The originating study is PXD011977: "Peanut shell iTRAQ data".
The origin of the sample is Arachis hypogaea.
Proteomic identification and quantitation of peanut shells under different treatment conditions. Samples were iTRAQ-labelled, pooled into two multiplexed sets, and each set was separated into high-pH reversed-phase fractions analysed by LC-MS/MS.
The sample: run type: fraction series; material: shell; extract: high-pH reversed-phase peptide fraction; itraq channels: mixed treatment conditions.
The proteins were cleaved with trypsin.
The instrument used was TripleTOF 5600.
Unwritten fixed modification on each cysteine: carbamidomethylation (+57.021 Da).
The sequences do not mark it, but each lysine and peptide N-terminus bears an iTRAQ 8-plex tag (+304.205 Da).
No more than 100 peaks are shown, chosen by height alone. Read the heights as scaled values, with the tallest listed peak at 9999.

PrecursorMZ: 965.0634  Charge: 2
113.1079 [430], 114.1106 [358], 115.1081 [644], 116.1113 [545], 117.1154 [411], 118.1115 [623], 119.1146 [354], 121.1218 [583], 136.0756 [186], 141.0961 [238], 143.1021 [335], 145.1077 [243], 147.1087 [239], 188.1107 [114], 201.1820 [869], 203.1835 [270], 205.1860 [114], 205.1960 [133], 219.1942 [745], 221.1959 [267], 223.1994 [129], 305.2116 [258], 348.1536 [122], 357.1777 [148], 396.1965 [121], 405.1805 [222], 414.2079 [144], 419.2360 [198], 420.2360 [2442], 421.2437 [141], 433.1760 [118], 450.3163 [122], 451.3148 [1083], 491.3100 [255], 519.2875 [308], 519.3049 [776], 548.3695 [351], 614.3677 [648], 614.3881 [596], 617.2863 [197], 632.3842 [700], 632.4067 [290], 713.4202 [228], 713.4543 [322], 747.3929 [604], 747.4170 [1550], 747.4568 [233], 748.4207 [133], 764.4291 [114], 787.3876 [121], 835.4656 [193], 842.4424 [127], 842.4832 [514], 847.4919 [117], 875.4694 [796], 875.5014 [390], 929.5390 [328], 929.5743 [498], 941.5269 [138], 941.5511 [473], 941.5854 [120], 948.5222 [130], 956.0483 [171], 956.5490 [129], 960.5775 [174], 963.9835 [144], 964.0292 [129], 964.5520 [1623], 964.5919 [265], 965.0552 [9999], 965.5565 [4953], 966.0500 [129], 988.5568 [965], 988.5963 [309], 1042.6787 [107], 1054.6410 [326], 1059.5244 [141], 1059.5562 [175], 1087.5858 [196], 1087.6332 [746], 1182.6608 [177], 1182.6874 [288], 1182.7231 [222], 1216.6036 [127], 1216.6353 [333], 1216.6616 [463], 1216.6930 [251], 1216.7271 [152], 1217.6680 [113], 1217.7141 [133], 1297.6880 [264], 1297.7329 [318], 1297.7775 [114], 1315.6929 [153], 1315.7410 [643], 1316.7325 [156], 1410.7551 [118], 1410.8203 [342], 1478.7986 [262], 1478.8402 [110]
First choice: DVLDQLVEVYK - very high, 99%
Modified residues: only the fixed ones
Chemical formula: C74[13C]14H145N19[15N]2O26
Mass error: +2.2 ppm
Cleavages seen: 10 of 10
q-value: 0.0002
Assignments: [(113.1079, "tag reporter"), (114.1106, "tag reporter"), (115.1081, "tag reporter"), (116.1113, "tag reporter"), (117.1154, "tag reporter"), (118.1115, "tag reporter"), (119.1146, "tag reporter"), (121.1218, "tag reporter"), (136.0756, "imm(Y)"), (305.2116, "tag ion"), (357.1777, "int LDQ"), (420.2360, "b1"), (421.2437, "b1 isotope"), (451.3148, "y1"), (491.3100, "a2"), (519.3049, "b2"), (614.3881, "y2"), (632.3842, "b3"), (713.4543, "y3"), (747.4170, "b4"), (748.4207, "b4 isotope"), (842.4832, "y4"), (875.4694, "b5"), (941.5511, "y5"), (956.0483, "p-H2O²⁺"), (956.5490, "p-H2O²⁺ isotope"), (965.0552, "p²⁺"), (965.5565, "p²⁺ isotope"), (966.0500, "p²⁺ 2nd isotope"), (988.5568, "b6"), (1054.6410, "y6"), (1087.6332, "b7"), (1182.6874, "y7"), (1216.6616, "b8"), (1217.6680, "b8 isotope"), (1297.7329, "y8"), (1315.7410, "b9"), (1410.8203, "y9"), (1478.7986, "b10")]